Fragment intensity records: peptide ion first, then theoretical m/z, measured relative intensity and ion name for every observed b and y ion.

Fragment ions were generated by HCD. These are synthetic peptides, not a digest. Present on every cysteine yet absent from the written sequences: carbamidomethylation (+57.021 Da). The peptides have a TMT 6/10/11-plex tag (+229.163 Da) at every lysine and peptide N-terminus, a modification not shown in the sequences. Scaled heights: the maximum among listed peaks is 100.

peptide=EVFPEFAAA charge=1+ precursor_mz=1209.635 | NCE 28
359.213 / 12 (b1)
458.281 / 35 (b2)
605.350 / 100 (b3)
702.402 / 4 (b4)
752.361 / 12 (y7)
831.445 / 35 (b5)
851.430 / 3 (y8)
978.513 / 44 (b6)
1049.551 / 61 (b7)
1120.588 / 46 (b8)

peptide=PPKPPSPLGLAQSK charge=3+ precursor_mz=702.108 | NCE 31
296.187 / 3 (y3++)
327.223 / 3 (b1)
331.705 / 1 (y4++)
376.276 / 22 (y1)
391.270 / 52 (b3++)
439.797 / 8 (b4++)
463.308 / 36 (y2)
521.827 / 13 (y8++)
531.839 / 100 (b6++)
591.366 / 41 (y3)
636.908 / 57 (b8++)
662.403 / 84 (y4)
665.418 / 51 (b9++)
721.960 / 61 (b10++)
757.479 / 54 (b11++)
775.488 / 14 (y5)
781.534 / 23 (b3)
821.508 / 25 (b12++)
832.509 / 48 (y6)
841.024 / 8 (y12++)
865.024 / 10 (b13++)
889.551 / 33 (y13++)
945.593 / 7 (y7)
1042.646 / 48 (y8)
1062.671 / 12 (b6)
1129.678 / 6 (y9)
1226.731 / 8 (y10)
1323.783 / 36 (y11)
1329.829 / 1 (b9)
1442.914 / 1 (b10)

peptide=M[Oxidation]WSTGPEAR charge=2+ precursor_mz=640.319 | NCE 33
175.119 / 30 (y1)
246.156 / 100 (y2)
377.206 / 14 (b1)
472.251 / 3 (y4)
529.273 / 11 (y5)
563.285 / 5 (b2)
630.321 / 9 (y6)
650.317 / 5 (b3)
717.353 / 12 (y7)
751.365 / 5 (b4)
808.386 / 10 (b5)
903.432 / 20 (y8)
1034.481 / 16 (b7)
1105.519 / 3 (b8)

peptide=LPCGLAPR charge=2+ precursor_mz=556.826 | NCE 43
175.119 / 49 (y1)
272.172 / 38 (y2)
343.209 / 10 (y3)
343.254 / 86 (b1)
456.293 / 8 (y4)
513.314 / 17 (y5)
600.338 / 9 (b3)
657.359 / 57 (b4)
673.345 / 18 (y6)
770.398 / 100 (y7)
841.480 / 11 (b6)

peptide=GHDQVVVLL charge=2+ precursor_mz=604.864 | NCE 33
245.186 / 8 (y2)
334.172 / 50 (b4++)
383.706 / 100 (b5++)
424.251 / 2 (b2)
433.240 / 74 (b6++)
482.774 / 15 (b7++)
539.278 / 4 (b3)
667.336 / 5 (b4)
766.405 / 7 (b5)
865.473 / 9 (b6)
964.541 / 5 (b7)

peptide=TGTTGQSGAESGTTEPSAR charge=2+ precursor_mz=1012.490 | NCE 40
175.119 / 32 (y1)
246.156 / 5 (y2)
331.218 / 19 (b1)
388.239 / 14 (b2)
430.241 / 100 (y4)
489.287 / 21 (b3)
559.283 / 7 (y5)
590.335 / 11 (b4)
647.356 / 13 (b5)
660.331 / 7 (y6)
761.379 / 3 (y7)
775.415 / 24 (b6)
818.400 / 10 (y8)
862.447 / 12 (b7)
905.432 / 26 (y9)
919.468 / 12 (b8)
990.505 / 25 (b9)
1034.475 / 5 (y10)
1105.512 / 6 (y11)
1119.548 / 15 (b10)
1162.533 / 12 (y12)
1206.580 / 5 (b11)
1249.566 / 13 (y13)
1263.601 / 4 (b12)
1364.649 / 4 (b13)
1377.624 / 5 (y14)
1434.646 / 15 (y15)
1535.693 / 9 (y16)
1594.739 / 7 (b15)
1693.762 / 11 (y18)
1849.861 / 6 (b18)

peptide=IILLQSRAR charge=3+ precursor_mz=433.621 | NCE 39
175.119 / 37 (y1)
201.632 / 2 (y3++)
245.148 / 3 (y4++)
246.156 / 11 (y2)
309.178 / 3 (y5++)
343.254 / 69 (b1)
365.720 / 6 (y6++)
402.257 / 2 (y3)
422.262 / 10 (y7++)
456.338 / 100 (b2)
478.804 / 22 (y8++)
489.289 / 7 (y4)
527.353 / 3 (b7++)
569.422 / 54 (b3)
617.348 / 10 (y5)
682.506 / 9 (b4)
730.432 / 10 (y6)
810.565 / 1 (b5)
843.516 / 8 (y7)
956.600 / 5 (y8)

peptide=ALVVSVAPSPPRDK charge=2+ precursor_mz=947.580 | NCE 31
301.207 / 24 (b1)
376.276 / 70 (y1)
414.291 / 46 (b2)
491.303 / 6 (y2)
513.360 / 71 (b3)
612.428 / 59 (b4)
699.460 / 31 (b5)
702.432 / 5 (b12++)
759.946 / 36 (b13++)
798.529 / 28 (b6)
841.509 / 16 (y5)
869.566 / 82 (b7)
928.541 / 8 (y6)
1025.594 / 100 (y7)
1053.651 / 7 (b9)
1096.631 / 72 (y8)
1195.700 / 22 (y9)
1282.732 / 64 (y10)
1381.800 / 53 (y11)
1480.869 / 23 (y12)
1518.884 / 23 (b13)
1593.953 / 13 (y13)

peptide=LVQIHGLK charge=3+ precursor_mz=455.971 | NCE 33
342.224 / 43 (y4++)
343.254 / 7 (b1)
376.276 / 22 (y1)
398.766 / 2 (y5++)
410.766 / 17 (b5++)
439.276 / 16 (b6++)
442.323 / 19 (b2)
489.360 / 17 (y2)
495.819 / 2 (b7++)
512.329 / 2 (y7++)
546.381 / 100 (y3)
570.381 / 68 (b3)
683.465 / 59 (b4)
796.524 / 1 (y5)

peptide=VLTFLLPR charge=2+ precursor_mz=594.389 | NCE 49
175.119 / 48 (y1)
272.172 / 58 (y2)
323.208 / 1 (y5++)
329.239 / 72 (b1)
385.256 / 10 (y3)
430.274 / 2 (y7++)
442.323 / 47 (b2)
498.340 / 8 (y4)
543.370 / 100 (b3)
645.408 / 8 (y5)
690.439 / 60 (b4)
746.456 / 8 (y6)
803.523 / 15 (b5)
859.540 / 12 (y7)
916.607 / 2 (b6)